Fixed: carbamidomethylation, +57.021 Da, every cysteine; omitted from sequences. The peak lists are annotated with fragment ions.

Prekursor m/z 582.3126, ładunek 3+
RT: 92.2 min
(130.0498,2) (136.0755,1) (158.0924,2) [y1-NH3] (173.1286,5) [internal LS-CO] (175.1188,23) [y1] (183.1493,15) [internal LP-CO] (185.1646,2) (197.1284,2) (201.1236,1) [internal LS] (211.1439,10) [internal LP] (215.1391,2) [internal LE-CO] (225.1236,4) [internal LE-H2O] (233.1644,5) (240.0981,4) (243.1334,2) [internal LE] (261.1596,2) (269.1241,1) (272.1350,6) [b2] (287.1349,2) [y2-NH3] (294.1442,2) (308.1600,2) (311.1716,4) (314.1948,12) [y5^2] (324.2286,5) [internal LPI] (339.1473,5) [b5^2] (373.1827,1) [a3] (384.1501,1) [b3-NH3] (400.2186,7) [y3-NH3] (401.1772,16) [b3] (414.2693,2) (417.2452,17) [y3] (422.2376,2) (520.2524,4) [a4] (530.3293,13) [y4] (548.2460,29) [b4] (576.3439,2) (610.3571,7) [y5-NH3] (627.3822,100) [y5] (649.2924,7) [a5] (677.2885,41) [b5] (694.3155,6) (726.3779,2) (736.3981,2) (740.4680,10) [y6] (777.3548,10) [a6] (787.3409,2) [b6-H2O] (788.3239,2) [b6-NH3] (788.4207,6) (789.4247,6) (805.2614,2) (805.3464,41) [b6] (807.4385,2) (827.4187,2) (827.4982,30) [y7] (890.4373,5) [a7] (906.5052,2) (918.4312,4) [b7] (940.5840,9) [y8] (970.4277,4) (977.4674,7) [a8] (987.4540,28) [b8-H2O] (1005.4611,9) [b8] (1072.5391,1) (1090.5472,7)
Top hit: RDEFEQLSLPILER
Confidence: 0.99
Runners-up: none
Mods: none | Molecular formula: C77H125N21O25 | Monoisotopic mass: 1743.9155 Da | Error: +0.2 ppm | Cleavages seen: 11 of 13 | Neutral mass: 1743.916 Da | Order not fixed by the main ion series: R1-D2, L12-E13

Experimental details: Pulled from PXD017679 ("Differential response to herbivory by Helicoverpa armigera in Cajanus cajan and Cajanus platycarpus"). The sample was taken from Cajanus cajan. The sample: material: leaf. Digestion: trypsin. Data were collected on Q Exactive HF.